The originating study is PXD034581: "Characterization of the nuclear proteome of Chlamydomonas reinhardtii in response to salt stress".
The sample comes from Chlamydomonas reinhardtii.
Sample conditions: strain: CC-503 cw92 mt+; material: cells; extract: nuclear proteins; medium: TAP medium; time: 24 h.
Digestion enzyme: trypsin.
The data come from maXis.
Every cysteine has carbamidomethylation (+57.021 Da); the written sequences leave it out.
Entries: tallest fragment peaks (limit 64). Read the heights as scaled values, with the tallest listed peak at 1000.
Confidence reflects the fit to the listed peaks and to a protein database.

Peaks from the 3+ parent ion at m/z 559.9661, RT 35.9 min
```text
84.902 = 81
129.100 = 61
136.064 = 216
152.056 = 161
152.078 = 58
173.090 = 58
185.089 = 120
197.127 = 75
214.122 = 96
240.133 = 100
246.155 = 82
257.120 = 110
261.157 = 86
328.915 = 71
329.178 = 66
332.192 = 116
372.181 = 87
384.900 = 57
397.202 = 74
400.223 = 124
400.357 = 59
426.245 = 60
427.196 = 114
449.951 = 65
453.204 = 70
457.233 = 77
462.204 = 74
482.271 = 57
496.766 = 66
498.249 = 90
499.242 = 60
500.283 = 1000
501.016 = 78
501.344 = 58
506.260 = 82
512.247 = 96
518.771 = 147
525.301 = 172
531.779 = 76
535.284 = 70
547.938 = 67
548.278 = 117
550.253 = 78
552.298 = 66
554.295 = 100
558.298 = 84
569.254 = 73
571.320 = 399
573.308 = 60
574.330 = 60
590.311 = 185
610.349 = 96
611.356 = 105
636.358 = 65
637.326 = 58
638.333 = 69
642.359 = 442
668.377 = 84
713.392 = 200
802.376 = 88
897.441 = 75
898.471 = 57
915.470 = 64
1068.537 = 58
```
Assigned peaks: 261.157: y_3 | 332.192: y_4 | 500.283: y_6 | 571.320: y_7 | 642.359: y_8 | 713.392: y_9 | 506.260: y_12 2+ | 1068.537: y_13 | 400.223: b_4 | 610.349: b_6 | 518.771: b_11 2+ | 554.295: b_12 2+ | 638.333: b_14 2+ | 897.441: y_11-NH3 | 240.133: b_5-H2O 2+ | 185.089: PS internal | 329.178: AKE internal | 512.247: PSNAAA internal
Rank 1: AAKEPLGPSNAAAPAAGGK
How sure: 99%
Mods: none
Formula: C72H120N22O24
Precursor mass error: -4.8 ppm
Share of listed intensity explained: 47%
Source protein: DNA topoisomerase 2 (CHLRE_01g009250v5, A0A2K3E5A0)
Taxon: Chlamydomonas reinhardtii
Neutral mass: 1676.876 Da
Stretches of unproven order: A1-E4, P5-L6, P8-N10, G17-K19